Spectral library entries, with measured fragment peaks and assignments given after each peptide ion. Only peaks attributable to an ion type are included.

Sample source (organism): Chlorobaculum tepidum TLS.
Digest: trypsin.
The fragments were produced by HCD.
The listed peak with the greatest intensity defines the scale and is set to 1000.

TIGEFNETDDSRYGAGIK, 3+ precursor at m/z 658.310
186.087 = 135 = int GAG / 187.144 = 1000 = a2 / 215.139 = 131 = b2 / 300.155 = 36 = int IGE / 317.219 = 44 = y3 / 426.240 = 53 = y8^2 /
591.791 = 60 = y11^2 / 608.340 = 36 = y6 / 656.311 = 55 = y12^2 / 713.333 = 141 = y13^2 / 786.866 = 131 = y14^2 / 851.387 = 32 = y15^2 /
851.473 = 141 = y8 / 870.893 = 37 = y16-18^2 / 871.391 = 60 = y16-17^2 / 879.898 = 438 = y16^2 / 966.498 = 61 = y9 / 1081.526 = 99 = y10 /
1182.572 = 197 = y11 / 1311.611 = 53 = y12 / 1425.660 = 69 = y13
Match confidence: 99%